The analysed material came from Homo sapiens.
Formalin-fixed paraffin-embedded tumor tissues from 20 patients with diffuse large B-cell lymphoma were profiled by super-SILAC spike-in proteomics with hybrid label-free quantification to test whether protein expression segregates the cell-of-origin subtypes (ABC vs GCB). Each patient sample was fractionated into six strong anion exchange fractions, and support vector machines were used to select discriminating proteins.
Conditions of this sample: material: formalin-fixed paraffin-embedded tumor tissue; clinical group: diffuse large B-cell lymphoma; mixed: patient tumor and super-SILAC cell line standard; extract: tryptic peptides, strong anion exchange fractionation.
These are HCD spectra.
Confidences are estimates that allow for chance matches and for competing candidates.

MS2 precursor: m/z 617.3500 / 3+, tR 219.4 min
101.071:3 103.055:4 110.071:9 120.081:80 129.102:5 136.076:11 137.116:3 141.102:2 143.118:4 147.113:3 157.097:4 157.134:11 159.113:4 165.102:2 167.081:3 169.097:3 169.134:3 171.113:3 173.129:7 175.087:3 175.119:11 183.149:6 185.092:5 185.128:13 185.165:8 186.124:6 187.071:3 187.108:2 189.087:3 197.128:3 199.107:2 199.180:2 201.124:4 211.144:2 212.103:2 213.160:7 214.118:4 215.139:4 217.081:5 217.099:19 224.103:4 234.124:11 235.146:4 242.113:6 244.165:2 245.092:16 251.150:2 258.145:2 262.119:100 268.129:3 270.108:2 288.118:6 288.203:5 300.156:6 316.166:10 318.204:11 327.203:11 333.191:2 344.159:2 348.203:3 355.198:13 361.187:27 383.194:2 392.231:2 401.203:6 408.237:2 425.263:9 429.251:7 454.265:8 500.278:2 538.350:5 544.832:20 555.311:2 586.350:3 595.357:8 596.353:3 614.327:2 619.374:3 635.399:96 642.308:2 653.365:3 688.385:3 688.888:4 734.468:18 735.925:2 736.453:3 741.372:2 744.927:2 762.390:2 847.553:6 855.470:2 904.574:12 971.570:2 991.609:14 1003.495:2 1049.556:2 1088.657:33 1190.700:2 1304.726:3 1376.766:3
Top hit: FNVLADTPSGLVPLHLR at M+1 (confidence 90%)
Modified residues: none
Elemental formula: C85H137N23O23
From protein: SWI/SNF complex subunit SMARCC1 (SMARCC1, Q92922)
Location: 556-572
Neutral mass: 1849.028 Da (M+1 peak)
Matched peaks: 110.071 is immonium H; 120.081 is immonium F; 143.118 is GL-CO internal; 157.097 is PS-CO internal; 157.134 is LA-CO internal; 167.081 is PS-H2O internal; 169.134 is VP-CO internal; 171.113 is GL internal; 175.119 is y1; 183.149 is PL-CO internal; 185.092 is PS internal; 185.128 is LA internal; 185.165 is VL-CO internal; 186.124 is NV-CO internal; 187.071 is AD internal; 189.087 is DT-CO internal; 197.128 is VP internal; 199.107 is TP internal; 211.144 is PL internal; 213.160 is VL internal; 214.118 is NV internal; 217.081 is DT internal; 224.103 is PSG-H2O internal; 234.124 is a2; 242.113 is PSG internal; 245.092 is b2-NH3; 251.150 is LH internal; 258.145 is SGL internal; 262.119 is b2; 270.108 is ADT-H2O internal; 288.118 is ADT internal; 288.203 is y2; 300.156 is LAD internal; 318.204 is y5++; 327.203 is NVL internal; 333.191 is a3; 344.159 is b3-NH3; 348.203 is PLH internal; 355.198 is PSGL internal; 361.187 is b3; 401.203 is LADT internal; 408.237 is y3-NH3; 425.263 is y3; 454.265 is PSGLV internal; 538.350 is y4; 544.832 is y10++; 586.350 is y11-H2O++; 595.357 is y11++; 635.399 is y5; 688.385 is y13++; 688.888 is y13++ isotope; 734.468 is y6; 735.925 is y14-H2O++; 744.927 is y14++; 847.553 is y7; 904.574 is y8; 991.609 is y9; 1088.657 is y10; 1304.726 is y12